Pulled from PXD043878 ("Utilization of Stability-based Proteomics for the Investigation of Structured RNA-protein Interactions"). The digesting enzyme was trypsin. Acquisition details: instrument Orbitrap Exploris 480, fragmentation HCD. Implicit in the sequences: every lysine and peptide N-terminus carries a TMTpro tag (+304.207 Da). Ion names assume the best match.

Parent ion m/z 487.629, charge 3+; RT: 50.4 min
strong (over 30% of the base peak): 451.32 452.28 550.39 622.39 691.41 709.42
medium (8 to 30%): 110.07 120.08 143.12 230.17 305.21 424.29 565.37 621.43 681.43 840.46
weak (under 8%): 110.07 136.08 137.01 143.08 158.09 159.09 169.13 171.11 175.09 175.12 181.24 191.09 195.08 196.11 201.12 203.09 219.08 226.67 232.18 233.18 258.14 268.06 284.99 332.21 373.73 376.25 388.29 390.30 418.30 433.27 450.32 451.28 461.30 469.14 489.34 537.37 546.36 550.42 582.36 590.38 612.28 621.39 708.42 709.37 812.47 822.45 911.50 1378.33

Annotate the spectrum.
immonium F (120.08), internal LG-CO (143.12), internal LG (171.11), internal MA-CO (175.09), internal SM-CO (191.09), internal MA (203.09), internal SM (219.08), internal LGS (258.14), tag ion (305.21), a(1) (424.29), y(1) (451.32), b(1) (452.28), a(2) (537.37), y(2) (550.39), b(2) (565.37), y(3) (621.43), b(3) (622.39), a(4) (681.43), b(4)-H2O (691.41), b(4) (709.42), a(5) (812.47), b(5)-H2O (822.45), b(5) (840.46), b(6) (911.50)

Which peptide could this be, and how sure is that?
1) FLGSMAVK 99%

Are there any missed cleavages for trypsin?
None were missed.

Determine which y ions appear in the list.
y1, y2 and y3.